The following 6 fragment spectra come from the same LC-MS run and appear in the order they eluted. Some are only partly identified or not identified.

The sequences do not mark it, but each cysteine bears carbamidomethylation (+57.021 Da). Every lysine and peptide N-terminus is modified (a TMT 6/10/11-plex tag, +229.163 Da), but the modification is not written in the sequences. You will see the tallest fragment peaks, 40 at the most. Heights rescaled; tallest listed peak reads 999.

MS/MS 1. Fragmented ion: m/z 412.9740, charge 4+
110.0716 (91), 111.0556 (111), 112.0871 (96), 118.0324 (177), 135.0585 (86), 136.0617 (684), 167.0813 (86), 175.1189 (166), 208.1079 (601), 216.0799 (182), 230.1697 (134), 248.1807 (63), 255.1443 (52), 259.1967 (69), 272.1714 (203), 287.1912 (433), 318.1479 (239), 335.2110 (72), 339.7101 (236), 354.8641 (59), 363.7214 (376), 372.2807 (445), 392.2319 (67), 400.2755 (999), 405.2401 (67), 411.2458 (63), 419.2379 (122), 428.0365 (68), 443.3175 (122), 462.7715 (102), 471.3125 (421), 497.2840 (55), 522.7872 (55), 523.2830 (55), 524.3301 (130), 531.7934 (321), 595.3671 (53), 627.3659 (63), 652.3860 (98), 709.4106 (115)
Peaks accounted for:
ion	m/z
R-17 immonium	112.0871
y1	175.1189
intact tag	230.1697
y2-17	255.1443
a1	259.1967
y2	272.1714
b1	287.1912
y6(2+)	335.2110
y7(2+)	363.7214
a2	372.2807
b2	400.2755
y8-18(2+)	405.2401
y3-17	411.2458
a3	443.3175
y9(2+)	462.7715
b3	471.3125
y10-98(2+)	497.2840
y4-17	524.3301
y5-17	595.3671
b5-98	627.3659
y6-17	652.3860
y7-17	709.4106
Likeliest peptide: GLASS(ph)PTGGALRPR, 0.90; or GLASSPT(ph)GGALRPR, 0.05
Modified residues: phosphorylation on S5; From protein: Proline-rich transmembrane protein 3 (Prrt3, Q6PE13); Order taken from the database: S4-S5, P6-T7, G9-R12

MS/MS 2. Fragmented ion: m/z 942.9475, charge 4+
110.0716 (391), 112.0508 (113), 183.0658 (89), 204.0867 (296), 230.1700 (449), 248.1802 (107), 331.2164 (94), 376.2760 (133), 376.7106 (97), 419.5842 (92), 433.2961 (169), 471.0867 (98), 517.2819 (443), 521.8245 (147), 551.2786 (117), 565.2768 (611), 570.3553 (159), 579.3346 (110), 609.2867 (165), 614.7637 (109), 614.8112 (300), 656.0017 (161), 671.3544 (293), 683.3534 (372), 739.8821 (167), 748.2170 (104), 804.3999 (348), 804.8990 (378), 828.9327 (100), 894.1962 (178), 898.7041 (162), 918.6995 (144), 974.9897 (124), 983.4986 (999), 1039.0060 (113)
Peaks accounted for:
ion	m/z
H immonium	110.0716
intact tag	230.1700
b1	331.2164
y1	376.2760
y2	433.2961
b3	517.2819
y5(2+)	521.8245
b9-98(2+)	565.2768
y3	570.3553
y6(2+)	579.3346
b10-98(2+)	614.8112
b11-98(2+)	671.3544
b5-98	683.3534
b12-98(2+)	739.8821
b13-98(2+)	804.3999
b13-98(2+) isotope	804.8990
y11-98(2+)	828.9327
y14-98(2+)	983.4986
Likeliest peptide: TGEPS(ph)PPHDVLHEPPDTVS(ph)DDDKDHGK, 0.65; or TGEPS(ph)PPHDVLHEPPDT(ph)VSDDDKDHGK, 0.35
From protein: RalA-binding protein 1 (Ralbp1, Q62172)

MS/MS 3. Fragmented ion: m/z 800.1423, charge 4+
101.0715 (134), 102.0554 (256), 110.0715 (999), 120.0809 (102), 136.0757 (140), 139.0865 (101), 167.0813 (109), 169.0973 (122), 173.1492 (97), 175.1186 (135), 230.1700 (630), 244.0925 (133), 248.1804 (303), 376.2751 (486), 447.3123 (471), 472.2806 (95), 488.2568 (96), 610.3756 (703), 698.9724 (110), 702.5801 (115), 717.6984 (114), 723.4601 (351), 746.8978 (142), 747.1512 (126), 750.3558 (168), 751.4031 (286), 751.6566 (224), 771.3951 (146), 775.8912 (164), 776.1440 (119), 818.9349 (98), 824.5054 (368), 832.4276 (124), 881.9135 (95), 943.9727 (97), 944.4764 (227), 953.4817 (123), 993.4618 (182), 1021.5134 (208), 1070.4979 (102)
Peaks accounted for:
ion	m/z
E immonium	102.0554
H immonium	110.0715
Y immonium	136.0757
intact tag	230.1700
y1	376.2751
y2	447.3123
y6-18(2+)	472.2806
y3	610.3756
y4	723.4601
b13-98(2+)	775.8912
y5	824.5054
b14-98(2+)	832.4276
Likeliest peptide: TS(ph)SESIYSRPGSSIPGS(ph)PGHTIYAK, 0.30; or TSS(ph)ESIYSRPGSSIPGS(ph)PGHTIYAK, 0.25; or TSSES(ph)IYSRPGSSIPGS(ph)PGHTIYAK, 0.10; or T(ph)SSESIYSRPGSSIPGS(ph)PGHTIYAK, 0.10

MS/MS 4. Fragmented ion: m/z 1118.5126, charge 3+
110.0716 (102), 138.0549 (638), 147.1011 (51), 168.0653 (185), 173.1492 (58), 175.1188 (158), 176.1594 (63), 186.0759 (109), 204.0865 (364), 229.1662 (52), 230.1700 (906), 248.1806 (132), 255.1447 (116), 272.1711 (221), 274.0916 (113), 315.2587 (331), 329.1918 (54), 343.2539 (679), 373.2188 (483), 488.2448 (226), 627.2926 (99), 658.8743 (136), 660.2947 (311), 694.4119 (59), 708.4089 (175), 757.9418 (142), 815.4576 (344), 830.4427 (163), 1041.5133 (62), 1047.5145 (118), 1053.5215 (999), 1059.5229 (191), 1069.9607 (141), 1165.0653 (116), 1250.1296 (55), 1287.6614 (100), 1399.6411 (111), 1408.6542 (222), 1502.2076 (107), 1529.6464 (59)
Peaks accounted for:
ion	m/z
y1	175.1188
intact tag	230.1700
y2-17	255.1447
y2	272.1711
a1	315.2587
b1	343.2539
y3	373.2188
y4	488.2448
b8(2+)	658.8743
y6	660.2947
b9(2+)	708.4089
b10(2+)	757.9418
b11(2+)	815.4576
b6	830.4427
Likeliest peptide: LPSSTDKEVVDTLS(ph)NGS(ph)ETDGDDTPR, 0.20; or LPSSTDKEVVDTLS(ph)NGSET(ph)DGDDTPR, 0.20; or LPSSTDKEVVDTLSNGS(ph)ET(ph)DGDDTPR, 0.15; or LPSSTDKEVVDT(ph)LSNGS(ph)ETDGDDTPR, 0.10

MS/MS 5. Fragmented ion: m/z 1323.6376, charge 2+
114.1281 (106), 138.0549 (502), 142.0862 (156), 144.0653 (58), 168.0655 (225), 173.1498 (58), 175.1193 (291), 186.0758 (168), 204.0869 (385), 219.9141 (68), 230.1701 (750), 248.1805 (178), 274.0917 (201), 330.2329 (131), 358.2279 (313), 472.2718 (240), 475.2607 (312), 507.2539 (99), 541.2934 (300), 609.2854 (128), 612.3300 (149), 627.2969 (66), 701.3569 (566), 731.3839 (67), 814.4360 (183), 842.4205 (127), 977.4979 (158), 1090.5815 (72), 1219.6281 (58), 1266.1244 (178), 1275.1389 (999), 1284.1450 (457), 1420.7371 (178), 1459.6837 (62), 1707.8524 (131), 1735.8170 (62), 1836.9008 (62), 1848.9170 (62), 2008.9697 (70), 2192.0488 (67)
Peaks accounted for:
ion	m/z
y1	175.1193
intact tag	230.1701
a1	330.2329
b1	358.2279
b2	472.2718
y4	475.2607
b3-98	541.2934
b4-98	612.3300
y6	701.3569
y7	814.4360
b6-98	842.4205
y8	977.4979
y9	1090.5815
y10	1219.6281
Likeliest peptide: QNS(ph)ATESAESIEIYIPEAQTR, 0.50; or QNSATES(ph)AESIEIYIPEAQTR, 0.30; or QNSATESAES(ph)IEIYIPEAQTR, 0.15
From protein: Disks large-associated protein 1 (Dlgap1, Q9D415)

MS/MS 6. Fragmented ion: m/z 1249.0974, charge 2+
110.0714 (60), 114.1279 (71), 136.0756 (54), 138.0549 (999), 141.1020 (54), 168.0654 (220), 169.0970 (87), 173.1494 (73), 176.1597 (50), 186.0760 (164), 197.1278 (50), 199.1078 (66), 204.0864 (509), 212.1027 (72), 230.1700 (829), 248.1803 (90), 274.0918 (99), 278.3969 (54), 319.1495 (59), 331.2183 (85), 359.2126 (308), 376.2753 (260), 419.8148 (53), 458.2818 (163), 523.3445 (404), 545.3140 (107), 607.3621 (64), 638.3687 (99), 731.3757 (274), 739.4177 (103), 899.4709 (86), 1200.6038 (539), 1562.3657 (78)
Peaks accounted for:
ion	m/z
intact tag	230.1700
a1	331.2183
b1	359.2126
y1	376.2753
b2	458.2818
y2	523.3445
b3	545.3140
y3	638.3687
b5	731.3757
y4	739.4177
b7-98	899.4709
Likeliest peptide: EVSADVS(ph)EEENFLTDFK, 0.95
Modified residues: phosphorylation on S7; From protein: Receptor-type tyrosine-protein phosphatase zeta (Ptprz1, B9EKR1); Order taken from the database: A4-D5, V6-L13

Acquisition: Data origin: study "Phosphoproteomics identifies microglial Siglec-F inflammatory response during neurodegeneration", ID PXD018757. The sample comes from Mus musculus. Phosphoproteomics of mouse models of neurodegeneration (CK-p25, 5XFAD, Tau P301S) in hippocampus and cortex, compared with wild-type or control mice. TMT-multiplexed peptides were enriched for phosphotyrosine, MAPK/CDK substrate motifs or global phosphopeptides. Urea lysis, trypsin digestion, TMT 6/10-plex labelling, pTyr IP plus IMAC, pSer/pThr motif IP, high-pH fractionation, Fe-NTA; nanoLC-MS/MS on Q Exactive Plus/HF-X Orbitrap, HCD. Protease: trypsin. MS/MS fragmentation: HCD.